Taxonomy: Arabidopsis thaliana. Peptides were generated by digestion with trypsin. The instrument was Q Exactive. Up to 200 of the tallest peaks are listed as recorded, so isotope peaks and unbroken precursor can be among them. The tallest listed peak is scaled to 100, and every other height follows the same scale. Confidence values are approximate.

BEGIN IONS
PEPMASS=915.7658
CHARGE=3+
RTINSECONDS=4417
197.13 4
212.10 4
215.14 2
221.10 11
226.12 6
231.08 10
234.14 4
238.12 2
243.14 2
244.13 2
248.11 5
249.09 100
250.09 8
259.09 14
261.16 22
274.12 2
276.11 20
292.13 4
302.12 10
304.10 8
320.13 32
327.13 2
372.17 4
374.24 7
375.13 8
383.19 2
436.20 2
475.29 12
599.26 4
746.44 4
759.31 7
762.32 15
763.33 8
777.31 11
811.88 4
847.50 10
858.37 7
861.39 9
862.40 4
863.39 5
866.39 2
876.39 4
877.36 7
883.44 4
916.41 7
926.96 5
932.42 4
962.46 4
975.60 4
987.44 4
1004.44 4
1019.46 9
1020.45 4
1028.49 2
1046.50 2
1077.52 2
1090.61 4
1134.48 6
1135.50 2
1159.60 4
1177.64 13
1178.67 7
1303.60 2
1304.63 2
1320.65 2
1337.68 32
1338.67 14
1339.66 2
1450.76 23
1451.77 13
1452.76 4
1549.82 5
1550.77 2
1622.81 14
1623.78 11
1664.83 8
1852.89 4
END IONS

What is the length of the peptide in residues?
It contains 25 residues.

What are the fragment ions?
| m/z | ion |
|---|---|
| 261.16 | y2 |
| 374.24 | y3 |
| 475.29 | y4 |
| 746.44 | y7 |
| 847.50 | y8 |
| 975.60 | y9 |
| 1090.61 | y10 |
| 1177.64 | y11 |
| 1337.68 | y12 |
| 1450.76 | y13 |
| 1549.82 | y14 |
| 1664.83 | y15 |
| 1852.89 | y17 |
| 926.96 | y17^2 |
| 962.46 | y18^2 |
| 249.09 | b2 |
| 320.13 | b3 |
| 244.13 | y2-NH3 |
| 1320.65 | y12-NH3 |
| 231.08 | b2-H2O |
| 302.12 | b3-H2O |
| 221.10 | a2 |
| 292.13 | a3 |
| 197.13 | int. TL-H2O |
| 215.14 | int. TL |
| 243.14 | int. IE |
| 259.09 | int. EE |
| 274.12 | int. LC(cam) |
| 304.10 | int. GMD |
| 372.17 | int. IEE |
| 375.13 | int. AGMD |
| 250.09 | b2 iso1 |
| 1338.67 | y12 iso1 |
| 1451.77 | y13 iso1 |

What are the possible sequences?
M(ox)TAIEEMAGMDVLC(cam)SDKTGTLTLNK
How sure: almost certain, 99%
Could also be: -

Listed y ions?
y2, y3, y4, y7, y8, y9, y10, y11, y12, y13, y14, y15, y17 and y18.

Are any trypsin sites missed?
Count: 1. Location: after K17.

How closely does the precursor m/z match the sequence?
Computed m/z 915.7653, giving +0.5 ppm error.